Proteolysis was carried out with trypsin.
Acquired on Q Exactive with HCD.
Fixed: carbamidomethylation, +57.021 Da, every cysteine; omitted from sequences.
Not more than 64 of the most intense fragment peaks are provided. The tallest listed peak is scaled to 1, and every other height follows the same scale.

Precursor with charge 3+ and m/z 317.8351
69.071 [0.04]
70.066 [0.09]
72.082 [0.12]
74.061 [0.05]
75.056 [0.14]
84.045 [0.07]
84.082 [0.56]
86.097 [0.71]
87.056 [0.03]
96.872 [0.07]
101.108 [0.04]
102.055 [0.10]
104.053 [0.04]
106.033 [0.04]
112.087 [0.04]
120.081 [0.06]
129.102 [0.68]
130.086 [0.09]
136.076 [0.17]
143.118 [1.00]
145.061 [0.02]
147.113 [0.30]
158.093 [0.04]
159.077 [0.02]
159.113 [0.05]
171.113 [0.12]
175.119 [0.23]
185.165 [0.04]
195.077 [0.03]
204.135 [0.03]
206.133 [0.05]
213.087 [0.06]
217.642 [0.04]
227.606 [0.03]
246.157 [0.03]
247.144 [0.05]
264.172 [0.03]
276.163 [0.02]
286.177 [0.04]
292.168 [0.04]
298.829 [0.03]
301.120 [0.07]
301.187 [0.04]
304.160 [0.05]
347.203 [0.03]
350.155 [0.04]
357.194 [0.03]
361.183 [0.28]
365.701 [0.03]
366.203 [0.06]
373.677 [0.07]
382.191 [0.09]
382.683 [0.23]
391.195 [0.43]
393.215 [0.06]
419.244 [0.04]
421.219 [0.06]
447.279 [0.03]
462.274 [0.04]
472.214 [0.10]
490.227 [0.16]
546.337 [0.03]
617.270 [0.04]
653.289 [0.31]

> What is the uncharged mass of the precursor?
950.483 Da, calculated as (m/z − 1.00728) × 3.

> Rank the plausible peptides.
{"GIKYEGER": "99%"}

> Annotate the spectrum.
immonium E-H2O 84.045
immonium K-NH3 84.082
immonium L/I 86.097
immonium K 101.108
immonium E 102.055
immonium R-NH3 112.087
immonium Y 136.076
a2 143.118
y1-NH3 158.093
b2 171.113
y1 175.119
internal KY-CO 264.172
internal KY 292.168
y7+++ 298.829
y2 304.160
y3 361.183
y6-H2O++ 382.191
y6-NH3++ 382.683
y6++ 391.195
b4 462.274
y4-H2O 472.214
y4 490.227
y5 653.289